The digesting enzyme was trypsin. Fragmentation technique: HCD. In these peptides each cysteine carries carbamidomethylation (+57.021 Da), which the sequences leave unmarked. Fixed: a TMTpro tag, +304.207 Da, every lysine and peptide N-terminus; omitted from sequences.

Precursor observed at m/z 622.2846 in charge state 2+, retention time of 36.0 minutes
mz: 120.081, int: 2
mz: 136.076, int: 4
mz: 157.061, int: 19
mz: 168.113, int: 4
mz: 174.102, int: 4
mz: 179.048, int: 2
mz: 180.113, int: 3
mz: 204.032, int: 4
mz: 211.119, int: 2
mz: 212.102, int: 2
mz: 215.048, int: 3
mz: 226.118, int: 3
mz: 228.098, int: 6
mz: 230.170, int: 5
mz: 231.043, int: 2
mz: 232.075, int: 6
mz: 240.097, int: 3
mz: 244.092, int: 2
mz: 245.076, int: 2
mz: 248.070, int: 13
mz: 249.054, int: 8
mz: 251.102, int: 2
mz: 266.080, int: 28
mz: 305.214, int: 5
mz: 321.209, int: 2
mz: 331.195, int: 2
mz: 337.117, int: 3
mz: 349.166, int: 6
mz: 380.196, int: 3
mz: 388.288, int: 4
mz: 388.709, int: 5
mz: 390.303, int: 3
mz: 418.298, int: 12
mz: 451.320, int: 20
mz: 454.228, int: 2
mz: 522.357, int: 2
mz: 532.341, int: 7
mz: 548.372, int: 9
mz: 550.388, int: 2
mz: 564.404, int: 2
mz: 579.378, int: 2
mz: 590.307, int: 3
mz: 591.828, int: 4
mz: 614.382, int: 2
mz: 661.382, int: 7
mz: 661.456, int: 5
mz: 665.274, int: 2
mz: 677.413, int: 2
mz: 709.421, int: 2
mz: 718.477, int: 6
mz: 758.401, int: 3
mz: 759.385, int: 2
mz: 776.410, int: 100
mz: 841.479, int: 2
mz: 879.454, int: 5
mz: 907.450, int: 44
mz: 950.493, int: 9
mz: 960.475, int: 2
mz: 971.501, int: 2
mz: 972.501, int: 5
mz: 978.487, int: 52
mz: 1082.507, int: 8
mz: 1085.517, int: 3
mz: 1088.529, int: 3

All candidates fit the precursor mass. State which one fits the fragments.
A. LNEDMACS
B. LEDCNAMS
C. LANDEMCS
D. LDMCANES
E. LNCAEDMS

A. Matched b and y ions per candidate: 8 for A, 1 for B, 3 for C, 1 for D and 2 for E.

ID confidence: 0.99
Peak labels:
mz,ion
266.080,y_2+
337.117,y_3+
418.298,b_1+
532.341,b_2+
661.382,b_3+
776.410,b_4+
907.450,b_5+
978.487,b_6+
248.070,y_2-H2O+
758.401,b_4-H2O+
759.385,b_4-NH3+
960.475,b_6-H2O+
390.303,a_1+
879.454,a_5+
950.493,a_6+
232.075,int(AC)
244.092,int(NE)
245.076,int(ED)
305.214,intact tag